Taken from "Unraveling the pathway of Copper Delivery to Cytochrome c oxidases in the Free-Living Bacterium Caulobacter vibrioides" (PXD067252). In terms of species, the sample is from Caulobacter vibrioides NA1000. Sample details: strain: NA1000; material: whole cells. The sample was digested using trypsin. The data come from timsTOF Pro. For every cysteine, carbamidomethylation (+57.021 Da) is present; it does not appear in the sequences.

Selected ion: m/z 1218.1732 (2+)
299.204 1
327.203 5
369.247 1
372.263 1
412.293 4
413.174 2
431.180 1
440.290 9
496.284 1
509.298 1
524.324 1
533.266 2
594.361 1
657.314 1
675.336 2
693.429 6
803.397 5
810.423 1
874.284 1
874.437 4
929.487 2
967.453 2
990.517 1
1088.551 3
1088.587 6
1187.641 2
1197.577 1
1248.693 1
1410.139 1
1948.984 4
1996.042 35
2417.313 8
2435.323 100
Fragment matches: [(327.203, "b4"), (369.247, "LAAL internal"), (412.293, "a5"), (440.290, "b5"), (533.266, "y5"), (594.361, "b7"), (675.336, "y7"), (693.429, "b8"), (803.397, "y8"), (874.437, "y9"), (1187.641, "y12"), (1248.693, "b13"), (1996.042, "y20"), (2435.323, "parent")]
Top hit: ALAALPGVEQAQVVLTAQAAEGATR - 90%
Modified residues: none | Formula: C105H179N31O35 | Precursor error: +5.7 ppm | Explained intensity: 81% | Protein match: Iron-sulfur cluster carrier protein (CCNA_02180, A0A0H3CBE0) | Protein positions: 64-88 | Measured neutral mass: 2434.332 Da | Residues the ladder does not order: A1-A4, P6-G7, E9-V13, V14-T16, E21-R25